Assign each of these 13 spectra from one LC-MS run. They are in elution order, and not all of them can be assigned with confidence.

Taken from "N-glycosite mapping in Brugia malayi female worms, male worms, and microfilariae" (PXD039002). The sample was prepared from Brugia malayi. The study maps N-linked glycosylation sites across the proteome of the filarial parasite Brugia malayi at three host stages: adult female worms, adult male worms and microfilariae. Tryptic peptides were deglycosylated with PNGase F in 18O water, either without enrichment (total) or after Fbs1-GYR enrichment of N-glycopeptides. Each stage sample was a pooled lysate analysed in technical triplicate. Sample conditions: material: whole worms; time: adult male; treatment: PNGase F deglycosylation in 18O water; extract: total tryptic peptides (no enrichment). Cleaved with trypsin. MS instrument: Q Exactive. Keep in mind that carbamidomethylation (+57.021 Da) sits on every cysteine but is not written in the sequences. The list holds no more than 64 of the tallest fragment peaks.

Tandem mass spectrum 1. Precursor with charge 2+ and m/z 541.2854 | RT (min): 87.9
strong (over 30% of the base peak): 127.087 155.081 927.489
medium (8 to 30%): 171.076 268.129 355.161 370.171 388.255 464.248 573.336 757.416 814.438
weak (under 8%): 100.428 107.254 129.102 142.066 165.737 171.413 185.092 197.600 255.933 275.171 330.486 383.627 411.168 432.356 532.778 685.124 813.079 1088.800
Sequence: GPP[+15.9949]GP[+15.9949]AGQIGAK, probability 0.75
Fragment assignments:
275.171 y3
388.255 y4
573.336 y6
757.416 y8
814.438 y9
927.489 y10
464.248 y10^2
155.081 b2
268.129 b3
129.102 y1-H2O
127.087 a2
532.778 p-NH3^2
171.076 P[+15.9949]G internal
185.092 P[+15.9949]A internal
355.161 P[+15.9949]GP[+15.9949]A internal
370.171 P[+15.9949]AGQ internal

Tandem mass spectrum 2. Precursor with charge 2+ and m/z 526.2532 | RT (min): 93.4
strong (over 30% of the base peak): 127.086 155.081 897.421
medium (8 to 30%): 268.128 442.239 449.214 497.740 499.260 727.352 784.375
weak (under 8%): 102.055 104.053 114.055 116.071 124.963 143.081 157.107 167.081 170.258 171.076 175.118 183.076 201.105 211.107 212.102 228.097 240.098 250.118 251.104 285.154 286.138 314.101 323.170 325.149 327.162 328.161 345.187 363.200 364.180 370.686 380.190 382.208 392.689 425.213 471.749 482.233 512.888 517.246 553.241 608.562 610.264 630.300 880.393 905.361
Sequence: GPP[+15.9949]GPMGPP[+15.9949]GR, probability 0.75
Fragment assignments:
175.118 y1
345.187 y3
442.239 y4
499.260 y5
630.300 y6
727.352 y7
364.180 y7^2
784.375 y8
392.689 y8^2
897.421 y9
449.214 y9^2
497.740 y10^2
155.081 b2
268.128 b3
325.149 b4
553.241 b6
610.264 b7
157.107 y1-H2O
328.161 y3-NH3
425.213 y4-NH3
482.233 y5-NH3
880.393 y9-NH3
250.118 b3-H2O
127.086 a2
517.246 p-H2O^2
143.081 P[+15.9949]G-CO internal
171.076 P[+15.9949]G internal
211.107 PP[+15.9949] internal
104.053 immonium M

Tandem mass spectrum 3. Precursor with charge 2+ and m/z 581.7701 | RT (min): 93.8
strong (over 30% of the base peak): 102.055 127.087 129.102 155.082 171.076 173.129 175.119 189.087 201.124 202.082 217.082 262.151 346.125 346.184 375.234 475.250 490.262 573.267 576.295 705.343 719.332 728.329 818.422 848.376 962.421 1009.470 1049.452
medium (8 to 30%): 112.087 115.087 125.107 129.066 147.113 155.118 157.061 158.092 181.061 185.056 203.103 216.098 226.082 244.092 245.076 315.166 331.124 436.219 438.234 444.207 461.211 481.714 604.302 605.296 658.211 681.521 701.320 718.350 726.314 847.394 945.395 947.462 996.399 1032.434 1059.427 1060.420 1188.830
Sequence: LSNENN[+0.9840]DLSR, probability 0.65; alternatively LSNEN[+0.9840]NDLSR, probability 0.30
Fragment assignments (first sequence):
175.119 y1
262.151 y2
375.234 y3
490.262 y4
605.296 y5
719.332 y6
848.376 y7
962.421 y8
481.714 y8^2
1049.452 y9
201.124 b2
315.166 b3
444.207 b4
158.092 y1-NH3
701.320 y6-H2O
945.395 y8-NH3
1032.434 y9-NH3
173.129 a2
331.124 SNE internal
102.055 immonium E
112.087 immonium R-NH3

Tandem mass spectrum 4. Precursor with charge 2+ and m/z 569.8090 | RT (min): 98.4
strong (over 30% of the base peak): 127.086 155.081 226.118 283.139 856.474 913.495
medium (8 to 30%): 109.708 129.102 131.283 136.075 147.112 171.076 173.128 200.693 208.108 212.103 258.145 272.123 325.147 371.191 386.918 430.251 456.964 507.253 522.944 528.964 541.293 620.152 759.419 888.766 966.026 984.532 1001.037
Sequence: GPAGPP[+15.9949]GTVIEK, probability 0.70
Fragment assignments:
147.112 y1
759.419 y7
856.474 y8
913.495 y9
984.532 y10
541.293 y11^2
155.081 b2
226.118 b3
283.139 b4
129.102 y1-H2O
258.145 y2-H2O
208.108 b3-H2O
127.086 a2
171.076 P[+15.9949]G internal
272.123 P[+15.9949]GT internal
325.147 GPP[+15.9949]G internal
371.191 P[+15.9949]GTV internal

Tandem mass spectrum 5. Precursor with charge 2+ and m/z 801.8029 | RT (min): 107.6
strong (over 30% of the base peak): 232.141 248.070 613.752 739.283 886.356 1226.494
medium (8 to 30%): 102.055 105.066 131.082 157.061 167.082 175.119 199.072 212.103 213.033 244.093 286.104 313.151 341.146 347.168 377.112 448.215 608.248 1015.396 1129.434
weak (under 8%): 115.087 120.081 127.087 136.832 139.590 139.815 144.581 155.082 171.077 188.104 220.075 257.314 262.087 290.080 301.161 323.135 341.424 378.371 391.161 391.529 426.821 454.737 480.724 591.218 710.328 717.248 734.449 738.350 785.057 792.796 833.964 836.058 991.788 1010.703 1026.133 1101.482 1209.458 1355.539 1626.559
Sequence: SCEPNEFMCTN[+0.9840]GR, probability 0.99
Fragment assignments:
175.119 y1
232.141 y2
347.168 y3
448.215 y4
608.248 y5
739.283 y6
886.356 y7
1015.396 y8
1129.434 y9
1226.494 y10
613.752 y10^2
1355.539 y11
248.070 b2
377.112 b3
717.248 b6
591.218 y5-NH3
1209.458 y10-NH3
220.075 a2
792.796 p-H2O^2
212.103 PN internal
244.093 NE internal
262.087 CT internal
290.080 CE internal
323.135 EPN-H2O internal
341.146 EPN internal
391.161 NEF internal
102.055 immonium E
120.081 immonium F

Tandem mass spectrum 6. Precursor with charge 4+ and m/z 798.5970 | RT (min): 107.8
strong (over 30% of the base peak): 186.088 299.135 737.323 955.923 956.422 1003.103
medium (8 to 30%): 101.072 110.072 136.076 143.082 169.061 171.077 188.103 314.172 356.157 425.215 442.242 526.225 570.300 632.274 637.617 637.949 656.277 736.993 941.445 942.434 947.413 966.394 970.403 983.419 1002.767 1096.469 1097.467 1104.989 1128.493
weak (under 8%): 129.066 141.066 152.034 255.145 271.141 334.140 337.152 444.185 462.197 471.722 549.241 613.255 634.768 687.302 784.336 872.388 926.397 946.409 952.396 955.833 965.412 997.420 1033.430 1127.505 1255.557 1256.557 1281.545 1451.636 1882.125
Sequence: GQP[+15.9949]GPSGNSGQP[+15.9949]GQP[+15.9949]GYQGHQGEP[+15.9949]GSNGAP[+15.9949]GPR, probability 0.35
Fragment assignments:
442.242 y4
570.300 y6
941.445 y10
1127.505 y12
1255.557 y13
955.923 y19^2
637.617 y19^3
1104.989 y22^2
736.993 y22^3
1002.767 y31^3
186.088 b2
299.135 b3
356.157 b4
983.419 b11
1096.469 b12
1281.545 b14
255.145 y2-NH3
425.215 y4-NH3
947.413 y19-NH3^2
169.061 b2-NH3
965.412 b11-H2O
966.394 b11-NH3
271.141 a3
129.066 GA internal
143.082 P[+15.9949]G-CO internal
171.077 P[+15.9949]G internal
334.140 P[+15.9949]GY internal
462.197 QP[+15.9949]GY internal
526.225 P[+15.9949]GPSGN internal
656.277 P[+15.9949]GYQGH internal
101.072 immonium Q
110.072 immonium H
136.076 immonium Y
637.949 y19^3 M+1
956.422 y19^2 M+1
1003.103 y31^3 M+1
1097.467 b12 M+1
1256.557 y13 M+1

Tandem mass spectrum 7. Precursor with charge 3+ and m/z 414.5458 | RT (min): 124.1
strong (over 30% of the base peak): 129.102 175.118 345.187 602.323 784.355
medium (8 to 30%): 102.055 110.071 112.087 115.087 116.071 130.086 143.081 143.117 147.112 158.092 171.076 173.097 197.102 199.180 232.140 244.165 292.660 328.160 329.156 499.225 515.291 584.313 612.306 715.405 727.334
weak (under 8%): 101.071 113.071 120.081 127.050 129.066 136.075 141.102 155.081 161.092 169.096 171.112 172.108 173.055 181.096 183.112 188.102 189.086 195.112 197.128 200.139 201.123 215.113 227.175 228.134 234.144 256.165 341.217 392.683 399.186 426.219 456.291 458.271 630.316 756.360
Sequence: DGRP[+15.9949]GLDGLP[+15.9949]GR, probability 0.75
Fragment assignments:
175.118 y1
232.140 y2
345.187 y3
173.097 y3^2
458.271 y4
515.291 y5
630.316 y6
173.055 b2
329.156 b3
499.225 b5
612.306 b6
727.334 b7
784.355 b8
392.683 b8^2
158.092 y1-NH3
215.113 y2-NH3
328.160 y3-NH3
584.313 a6
756.360 a8
143.081 P[+15.9949]G-CO internal
143.117 GL-CO internal
171.076 P[+15.9949]G internal
171.112 GL internal
399.186 P[+15.9949]GLD internal
112.087 immonium R-NH3

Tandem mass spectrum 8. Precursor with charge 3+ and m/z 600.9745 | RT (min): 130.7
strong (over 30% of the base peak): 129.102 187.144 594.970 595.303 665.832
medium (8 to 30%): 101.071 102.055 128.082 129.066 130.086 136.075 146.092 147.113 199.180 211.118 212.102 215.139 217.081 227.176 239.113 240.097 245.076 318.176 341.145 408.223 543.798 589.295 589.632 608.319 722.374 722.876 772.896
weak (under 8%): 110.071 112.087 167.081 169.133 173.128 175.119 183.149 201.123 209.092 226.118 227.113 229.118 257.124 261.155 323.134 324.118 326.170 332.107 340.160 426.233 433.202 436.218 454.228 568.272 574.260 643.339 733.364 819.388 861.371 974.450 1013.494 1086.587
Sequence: QQTIDESLSRPIN[+0.9840]GNK, probability 0.99
Taxon: Brugia malayi
Fragment assignments:
147.113 y1
261.155 y2
318.176 y3
433.202 y4
643.339 y6
1086.587 y10
543.798 y10^2
608.319 y11^2
665.832 y12^2
722.374 y13^2
772.896 y14^2
257.124 b2
129.102 y1-H2O
130.086 y1-NH3
239.113 b2-H2O
240.097 b2-NH3
340.160 b3-H2O
341.145 b3-NH3
454.228 b4-NH3
568.272 b5-H2O
733.364 b13-H2O^2
819.388 b15-NH3^2
101.071 a1
594.970 p-H2O^3
595.303 p-NH3^3
173.128 SL-CO internal
187.144 TI-CO internal
201.123 SL internal
215.139 TI internal
217.081 ES internal
229.118 ID internal
245.076 DE internal
326.170 PIN[+0.9840] internal
332.107 DES internal
102.055 immonium E
112.087 immonium R-NH3
722.876 y13^2 M+1

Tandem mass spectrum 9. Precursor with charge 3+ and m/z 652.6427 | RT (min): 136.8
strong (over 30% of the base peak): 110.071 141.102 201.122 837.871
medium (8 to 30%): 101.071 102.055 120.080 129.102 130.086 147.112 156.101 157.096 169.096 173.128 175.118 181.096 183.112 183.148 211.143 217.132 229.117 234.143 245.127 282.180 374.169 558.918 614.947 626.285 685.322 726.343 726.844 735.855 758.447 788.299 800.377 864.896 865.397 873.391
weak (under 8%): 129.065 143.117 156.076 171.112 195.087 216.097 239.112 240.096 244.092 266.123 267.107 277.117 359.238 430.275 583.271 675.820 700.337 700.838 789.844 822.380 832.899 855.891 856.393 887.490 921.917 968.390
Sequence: LPAPFESSEHQQQQN[+0.9840]SK, probability 0.50
Fragment assignments:
147.112 y1
234.143 y2
837.871 y14^2
558.918 y14^3
873.391 y15^2
921.917 y16^2
614.947 y16^3
211.143 b2
282.180 b3
129.102 y1-H2O
130.086 y1-NH3
183.148 a2
374.169 PFE internal
101.071 immonium Q
102.055 immonium E
110.071 immonium H
120.080 immonium F

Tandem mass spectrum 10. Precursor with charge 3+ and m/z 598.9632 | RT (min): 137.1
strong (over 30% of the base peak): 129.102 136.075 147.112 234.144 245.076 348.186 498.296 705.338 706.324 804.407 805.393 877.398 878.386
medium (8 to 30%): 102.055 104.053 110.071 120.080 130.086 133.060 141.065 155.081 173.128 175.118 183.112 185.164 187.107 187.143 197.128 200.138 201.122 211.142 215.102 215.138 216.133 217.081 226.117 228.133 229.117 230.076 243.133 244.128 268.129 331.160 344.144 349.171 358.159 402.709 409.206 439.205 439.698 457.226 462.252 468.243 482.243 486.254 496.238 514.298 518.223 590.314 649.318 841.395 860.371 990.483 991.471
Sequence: IDKEYNN[+0.9840]IVDELNSK, probability 0.55; alternatively IDKEYN[+0.9840]NIVDELNSK, probability 0.40
Fragment assignments (first sequence):
147.112 y1
234.144 y2
348.186 y3
590.314 y5
705.338 y6
804.407 y7
402.709 y7^2
841.395 y14^2
229.117 b2
486.254 b4
649.318 b5
878.386 b7
439.698 b7^2
991.471 b8
496.238 b8^2
129.102 y1-H2O
130.086 y1-NH3
216.133 y2-H2O
331.160 y3-NH3
468.243 b4-H2O
860.371 b7-H2O
201.122 a2
187.107 VD-CO internal
200.138 LN-CO internal
215.102 VD internal
215.138 EL-CO internal
217.081 DE-CO internal
228.133 LN internal
230.076 NN[+0.9840] internal
243.133 EL internal
244.128 DK internal
245.076 DE internal
344.144 VDE internal
358.159 DEL internal
457.226 IVDE internal
102.055 immonium E
136.075 immonium Y

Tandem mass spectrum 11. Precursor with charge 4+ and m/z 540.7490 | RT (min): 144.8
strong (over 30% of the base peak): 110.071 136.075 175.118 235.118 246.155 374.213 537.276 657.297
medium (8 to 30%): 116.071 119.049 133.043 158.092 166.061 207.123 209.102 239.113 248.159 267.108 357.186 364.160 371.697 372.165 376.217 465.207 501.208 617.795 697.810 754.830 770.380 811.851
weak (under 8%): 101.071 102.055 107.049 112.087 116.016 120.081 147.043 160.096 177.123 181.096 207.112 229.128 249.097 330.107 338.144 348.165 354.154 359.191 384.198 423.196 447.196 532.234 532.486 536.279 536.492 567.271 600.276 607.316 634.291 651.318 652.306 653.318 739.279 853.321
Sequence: YAHEVGIPHETCNNYQAR with an M+1 precursor, probability 0.99
Fragment assignments:
175.118 y1
246.155 y2
374.213 y3
537.276 y4
651.318 y5
372.165 b3
501.208 b4
600.276 b5
657.297 b6
770.380 b7
567.271 b10^2
617.795 b11^2
697.810 b12^2
754.830 b13^2
811.851 b14^2
158.092 y1-NH3
229.128 y2-NH3
357.186 y3-NH3
634.291 y5-NH3
354.154 b3-H2O
207.112 a2
207.123 PH-CO internal
209.102 AH internal
235.118 PH internal
239.113 HE-CO internal
249.097 HE-H2O internal
267.108 HE internal
338.144 AHE internal
364.160 PHE internal
423.196 HEVG internal
465.207 PHET internal
739.279 PHETCN internal
101.071 immonium Q
102.055 immonium E
110.071 immonium H
112.087 immonium R-NH3
133.043 immonium C(cam)
136.075 immonium Y

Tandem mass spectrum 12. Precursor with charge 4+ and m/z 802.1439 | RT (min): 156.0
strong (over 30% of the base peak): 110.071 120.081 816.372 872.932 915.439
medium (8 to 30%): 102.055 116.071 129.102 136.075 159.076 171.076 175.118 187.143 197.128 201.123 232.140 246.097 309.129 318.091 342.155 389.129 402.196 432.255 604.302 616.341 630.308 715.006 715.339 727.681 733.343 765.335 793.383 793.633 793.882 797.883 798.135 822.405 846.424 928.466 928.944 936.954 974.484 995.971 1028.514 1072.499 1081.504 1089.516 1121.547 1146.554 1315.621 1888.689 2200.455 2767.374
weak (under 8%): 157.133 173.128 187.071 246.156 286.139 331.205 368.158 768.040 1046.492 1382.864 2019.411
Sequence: KASDDIGEVLSTN[+0.9840]QTTLNGHFQIEGDTVGR with an M+2 precursor, probability 0.85
Taxon: Brugia malayi
Fragment assignments:
175.118 y1
232.140 y2
331.205 y3
432.255 y4
604.302 y6
733.343 y7
846.424 y8
974.484 y9
1121.547 y10
1315.621 y12
715.339 y13^2
822.405 y15^2
872.932 y16^2
936.954 y17^2
402.196 b4
630.308 b6
816.372 b8
915.439 b9
1028.514 b10
159.076 AS internal
173.128 LS-CO internal
187.071 GE internal
201.123 LS internal
286.139 DIG internal
309.129 NGH internal
318.091 SDD internal
342.155 GHF internal
389.129 ASDD internal
102.055 immonium E
110.071 immonium H
120.081 immonium F

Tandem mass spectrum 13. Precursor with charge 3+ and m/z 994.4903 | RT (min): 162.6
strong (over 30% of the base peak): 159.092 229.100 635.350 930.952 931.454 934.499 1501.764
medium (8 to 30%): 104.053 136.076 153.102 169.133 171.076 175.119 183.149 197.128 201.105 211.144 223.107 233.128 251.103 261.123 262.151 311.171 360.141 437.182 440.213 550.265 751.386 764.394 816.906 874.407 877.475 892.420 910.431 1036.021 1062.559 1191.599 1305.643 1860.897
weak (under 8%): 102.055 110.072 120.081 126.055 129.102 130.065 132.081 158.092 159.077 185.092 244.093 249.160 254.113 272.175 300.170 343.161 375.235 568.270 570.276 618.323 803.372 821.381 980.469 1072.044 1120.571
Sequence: SYWLSTTAPIPMMPVNEQGIEPYISR with an M+1 precursor, probability 0.99
Taxon: Brugia malayi
Fragment assignments:
175.119 y1
262.151 y2
375.235 y3
635.350 y5
764.394 y6
877.475 y7
934.499 y8
1062.559 y9
1191.599 y10
1305.643 y11
1501.764 y13
751.386 y13^2
816.906 y14^2
1860.897 y16
930.952 y16^2
1036.021 y18^2
251.103 b2
437.182 b3
550.265 b4
910.431 b8
1120.571 b10
158.092 y1-NH3
618.323 y5-NH3
821.381 b7-H2O
892.420 b8-H2O
223.107 a2
169.133 PV-CO internal
183.149 PI-CO internal
197.128 PV internal
201.105 PM-CO internal
211.144 PI internal
229.100 PM internal
233.128 PY-CO internal
244.093 NE internal
261.123 PY internal
272.175 WL-CO internal
300.170 WL internal
311.171 PVN internal
343.161 VNE internal
360.141 PMM internal
440.213 PVNE internal
568.270 PVNEQ internal
570.276 PIPMM internal
102.055 immonium E
104.053 immonium M
136.076 immonium Y
159.092 immonium W
931.454 y16^2 M+1